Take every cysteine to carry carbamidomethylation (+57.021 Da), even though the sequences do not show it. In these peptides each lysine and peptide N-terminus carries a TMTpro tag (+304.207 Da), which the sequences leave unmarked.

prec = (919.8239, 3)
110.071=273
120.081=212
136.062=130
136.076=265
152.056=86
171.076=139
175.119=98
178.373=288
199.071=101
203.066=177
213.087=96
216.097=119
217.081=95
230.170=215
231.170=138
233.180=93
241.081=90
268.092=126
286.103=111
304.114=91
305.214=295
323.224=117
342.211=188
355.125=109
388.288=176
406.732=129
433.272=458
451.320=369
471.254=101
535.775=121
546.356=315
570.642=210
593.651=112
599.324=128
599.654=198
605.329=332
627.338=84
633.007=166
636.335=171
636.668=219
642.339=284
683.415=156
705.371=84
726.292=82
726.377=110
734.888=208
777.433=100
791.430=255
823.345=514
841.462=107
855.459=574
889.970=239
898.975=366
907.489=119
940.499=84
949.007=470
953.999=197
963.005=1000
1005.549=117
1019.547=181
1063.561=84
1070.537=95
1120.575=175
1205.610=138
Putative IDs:
1. QIHEEEIRELQSQISDTSVVL [99%]
Mods: only the fixed ones; Calculated mass: 2756.4517 Da; Error: -0.7 ppm; Share of listed intensity explained: 51%; Bond coverage: 14 of 20; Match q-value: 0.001; From protein: Keratin, type II cytoskeletal 8 (Krt8, P11679); Cleavage: one end was not made by the enzyme; Order not fixed by the main ion series: I7-E9, S15-D16, T17-V19, V20-L21
Annotation: 110.071 -> imm H; 199.071 -> int(DT-H2O); 203.066 -> int(SD); 216.097 -> int(QS); 217.081 -> int(DT); 231.170 -> y2; 286.103 -> int(SDT-H2O); 304.114 -> int(SDT); 305.214 -> tag ion; 342.211 -> b3++; 406.732 -> b4++; 433.272 -> b1; 471.254 -> b5++; 535.775 -> b6++; 546.356 -> b2; 683.415 -> b3; 726.377 -> b9-NH3++; 734.888 -> b9++; 791.430 -> b10++; 855.459 -> b11++; 889.970 -> b12-H2O++; 898.975 -> b12++; 953.999 -> b13-H2O++; 963.005 -> b13++; 1019.547 -> b14++; 1070.537 -> b6; 1120.575 -> b16++; 1205.610 -> b18-H2O++

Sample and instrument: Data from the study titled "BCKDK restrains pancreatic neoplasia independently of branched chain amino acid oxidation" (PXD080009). Source organism: Mus musculus. The sample: material: pancreas tissue; extract: phosphopeptide enrichment (Fe-NTA). The peptides result from digestion with trypsin. For these measurements the instrument was Orbitrap Fusion Lumos and fragmentation was done by HCD.